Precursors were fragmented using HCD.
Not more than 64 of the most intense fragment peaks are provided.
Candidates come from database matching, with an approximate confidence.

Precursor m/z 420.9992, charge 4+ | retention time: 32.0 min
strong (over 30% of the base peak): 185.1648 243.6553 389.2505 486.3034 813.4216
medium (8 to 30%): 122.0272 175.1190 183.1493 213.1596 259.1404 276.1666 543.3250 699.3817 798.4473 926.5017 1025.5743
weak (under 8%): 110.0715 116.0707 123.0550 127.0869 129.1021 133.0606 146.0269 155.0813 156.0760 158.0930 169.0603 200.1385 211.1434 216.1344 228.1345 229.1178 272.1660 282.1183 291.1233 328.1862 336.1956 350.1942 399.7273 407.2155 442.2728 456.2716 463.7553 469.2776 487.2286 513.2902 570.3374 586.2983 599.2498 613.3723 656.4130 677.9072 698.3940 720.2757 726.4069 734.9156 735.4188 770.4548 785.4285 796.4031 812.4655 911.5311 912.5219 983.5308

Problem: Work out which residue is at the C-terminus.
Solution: R, arginine.

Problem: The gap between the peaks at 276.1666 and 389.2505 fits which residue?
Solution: Difference 113.0839, in line with leucine or isoleucine (L/I) (residue mass 113.0841).

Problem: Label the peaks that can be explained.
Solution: {"175.12": "y_1", "276.17": "y_2", "389.25": "y_3", "486.30": "y_4", "243.66": "y_4^2", "543.33": "y_5", "272.17": "y_5^2", "656.41": "y_6", "770.45": "y_7", "442.27": "y_8^2", "613.37": "y_11^2", "734.92": "y_13^2", "213.16": "b_2", "328.19": "b_3", "699.38": "b_6", "350.19": "b_6^2", "798.45": "b_7", "399.73": "b_7^2", "911.53": "b_8", "456.27": "b_8^2", "1025.57": "b_9", "513.29": "b_9^2", "158.09": "y_1-NH3", "259.14": "y_2-NH3", "469.28": "y_4-NH3", "726.41": "y_13-NH3^2", "185.16": "a_2", "127.09": "internal GP-CO", "155.08": "internal GP", "183.15": "internal PI-CO", "200.14": "internal LN-CO", "211.14": "internal PI", "228.13": "internal LN", "229.12": "internal ID", "487.23": "internal DQSR", "735.42": "y_13^2 iso1"}

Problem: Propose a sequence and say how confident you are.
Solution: VIDQSRVLNLGPITR 0.99